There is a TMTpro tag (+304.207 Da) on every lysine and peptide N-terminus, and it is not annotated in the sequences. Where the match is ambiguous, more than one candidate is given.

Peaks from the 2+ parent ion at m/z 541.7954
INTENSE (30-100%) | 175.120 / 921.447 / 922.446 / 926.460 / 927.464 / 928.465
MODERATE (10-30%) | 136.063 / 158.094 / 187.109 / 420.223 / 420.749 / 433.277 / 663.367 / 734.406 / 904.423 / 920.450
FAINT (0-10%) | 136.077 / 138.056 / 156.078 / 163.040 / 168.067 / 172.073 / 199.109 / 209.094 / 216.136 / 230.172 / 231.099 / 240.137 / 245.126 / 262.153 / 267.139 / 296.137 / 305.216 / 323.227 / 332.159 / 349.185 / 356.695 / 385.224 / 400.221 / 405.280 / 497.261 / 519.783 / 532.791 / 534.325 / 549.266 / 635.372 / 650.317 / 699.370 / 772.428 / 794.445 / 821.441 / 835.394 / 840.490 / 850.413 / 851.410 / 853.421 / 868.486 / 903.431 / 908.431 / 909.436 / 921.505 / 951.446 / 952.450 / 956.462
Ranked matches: {"QTEASSR": "99%"}
Chemical formula: C37[13C]7H76N12[15N]2O17 | Monoisotopic mass: 1081.5688 Da | Explained intensity: 27% | Cleavages seen: 6 of 6 | Protein: Melanoma-associated antigen D1 (Tro, Q6DIC6) | Observed mass: 1081.576 Da
Peak annotations: y1-NH3 at 158.094, y1 at 175.120, y2-NH3 at 245.126, y2 at 262.153, tag ion at 305.216, y3-NH3 at 332.159, y3 at 349.185, a1 at 405.280, y4 at 420.223, b1 at 433.277, precursor-H2O²⁺ at 532.791, b2 at 534.325, y5 at 549.266, a3 at 635.372, y6 at 650.317, b3 at 663.367, b4 at 734.406, b5 at 821.441

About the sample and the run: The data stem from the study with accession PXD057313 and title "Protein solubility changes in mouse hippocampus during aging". Species sampled: Mus musculus. Sample details: run type: fraction series; material: hippocampus; fraction: 14. The proteins underwent trypsin digestion. Tandem mass spectra were obtained on Orbitrap Exploris 480 by means of HCD fragmentation.